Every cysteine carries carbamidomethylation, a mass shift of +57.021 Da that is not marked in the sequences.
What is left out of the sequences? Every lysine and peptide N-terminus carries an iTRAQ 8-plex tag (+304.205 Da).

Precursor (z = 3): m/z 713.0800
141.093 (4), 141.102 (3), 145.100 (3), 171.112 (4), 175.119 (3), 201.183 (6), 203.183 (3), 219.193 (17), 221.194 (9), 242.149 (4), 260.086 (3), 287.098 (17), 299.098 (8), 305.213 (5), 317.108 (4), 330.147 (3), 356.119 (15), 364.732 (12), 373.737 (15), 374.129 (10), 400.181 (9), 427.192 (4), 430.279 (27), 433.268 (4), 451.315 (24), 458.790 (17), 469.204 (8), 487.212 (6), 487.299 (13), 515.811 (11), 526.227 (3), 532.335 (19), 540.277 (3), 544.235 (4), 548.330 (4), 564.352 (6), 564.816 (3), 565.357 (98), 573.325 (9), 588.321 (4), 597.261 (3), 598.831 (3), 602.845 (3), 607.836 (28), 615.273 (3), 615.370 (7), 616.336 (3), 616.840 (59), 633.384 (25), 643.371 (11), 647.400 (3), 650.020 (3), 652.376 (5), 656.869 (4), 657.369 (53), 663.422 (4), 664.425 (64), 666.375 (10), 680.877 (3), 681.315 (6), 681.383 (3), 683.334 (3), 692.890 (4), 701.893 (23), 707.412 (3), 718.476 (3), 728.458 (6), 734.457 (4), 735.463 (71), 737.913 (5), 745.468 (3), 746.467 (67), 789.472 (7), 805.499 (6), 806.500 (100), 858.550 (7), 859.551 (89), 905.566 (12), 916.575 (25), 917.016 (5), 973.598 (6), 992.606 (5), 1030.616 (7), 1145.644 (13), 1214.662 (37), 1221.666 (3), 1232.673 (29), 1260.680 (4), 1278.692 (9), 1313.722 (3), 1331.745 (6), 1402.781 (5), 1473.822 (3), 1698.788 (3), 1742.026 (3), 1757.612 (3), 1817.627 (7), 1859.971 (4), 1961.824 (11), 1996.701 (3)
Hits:
- GAVTIIGGGDSVAAVNK [0.99]
Modifications: only the fixed ones; Elemental formula: C79[13C]14H161N25[15N]2O29; Monoisotopic mass: 2136.2364 Da; Precursor mass error: -8.5 ppm; Share of listed intensity explained: 60%; Bond coverage: 15 of 16
Identified fragments: 171.112 [internal AV]; 242.149 [internal VAA]; 260.086 [internal GDS]; 287.098 [internal GGGD]; 305.213 [cleaved tag]; 317.108 [internal GGDS]; 433.268 [b2]; 451.315 [y1]; 532.335 [b3]; 548.330 [y2-NH3]; 565.357 [y2]; 615.370 [b4-H2O]; 633.384 [b4]; 647.400 [y3-NH3]; 664.425 [y3]; 707.412 [precursor-NH3^3]; 718.476 [a5]; 728.458 [b5-H2O]; 735.463 [y4]; 746.467 [b5]; 789.472 [y5-NH3]; 806.500 [y5]; 859.551 [b6]; 905.566 [y6]; 916.575 [b7]; 973.598 [b8]; 992.606 [y7]; 1030.616 [b9]; 1145.644 [b10]; 1214.662 [b11-H2O]; 1221.666 [y10]; 1232.673 [b11]; 1260.680 [y11-H2O]; 1278.692 [y11]; 1313.722 [b12-H2O]; 1331.745 [b12]; 1402.781 [b13]; 1473.822 [b14]

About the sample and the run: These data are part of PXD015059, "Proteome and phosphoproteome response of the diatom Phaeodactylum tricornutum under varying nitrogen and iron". Sample: Phaeodactylum tricornutum. Conditions of this sample: material: cells; fraction: fraction 4. Spectrometer: LTQ Orbitrap Velos.